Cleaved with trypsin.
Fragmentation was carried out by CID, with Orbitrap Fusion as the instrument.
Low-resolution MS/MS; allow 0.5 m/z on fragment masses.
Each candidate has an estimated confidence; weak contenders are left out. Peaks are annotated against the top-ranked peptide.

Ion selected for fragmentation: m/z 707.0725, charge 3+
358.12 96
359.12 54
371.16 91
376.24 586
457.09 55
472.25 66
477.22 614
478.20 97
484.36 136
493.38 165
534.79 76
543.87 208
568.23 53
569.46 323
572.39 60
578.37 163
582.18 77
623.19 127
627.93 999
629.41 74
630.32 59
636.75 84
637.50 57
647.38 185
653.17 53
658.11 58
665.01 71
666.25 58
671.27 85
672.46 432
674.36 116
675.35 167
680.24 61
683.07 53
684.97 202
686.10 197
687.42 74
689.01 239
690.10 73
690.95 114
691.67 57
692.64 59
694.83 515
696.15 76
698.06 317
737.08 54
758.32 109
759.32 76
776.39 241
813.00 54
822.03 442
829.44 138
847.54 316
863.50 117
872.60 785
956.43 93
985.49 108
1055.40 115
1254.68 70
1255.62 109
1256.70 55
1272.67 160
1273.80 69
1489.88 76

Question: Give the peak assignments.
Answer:
y(1) +K(tmt): 376.24
y(2) +T: 477.22
y(3) +K(ac): 647.38
y(4) +E: 776.39
y(5) +A: 847.54
b(3) +(tmt)-ENV: 572.39
b(4) +V: 671.27
b(7) +QSV: 985.49
b(7)^2+: 493.38
b(8)^2+ +T: 543.87
b(10) +SV: 1272.67
b(10)^2+: 636.75
b(11)^2+ +A: 672.46
b(12)^2+ +E: 737.08
b(13)^2+ +K(ac): 822.03
b(14)^2+ +T: 872.60
y(3)-18: 629.41
y(5)-18: 829.44
b(7)-18^2+: 484.36
b(8)-18^2+: 534.79
b(9)-18^2+: 578.37
b(10)-18: 1254.68
b(10)-17: 1255.62
b(10)-18^2+: 627.93
b(13)-18^2+: 813.00
b(14)-18^2+: 863.50
y(2) isotope: 478.20
b(10)-17 isotope: 1256.70
b(10) isotope: 1273.80

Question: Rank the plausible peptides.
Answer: (tmt)-ENVVQSVTSVAEK(ac)TK(tmt) - 0.99

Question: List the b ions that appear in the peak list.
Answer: b3, b4, b7, b8, b10, b11, b12, b13 and b14.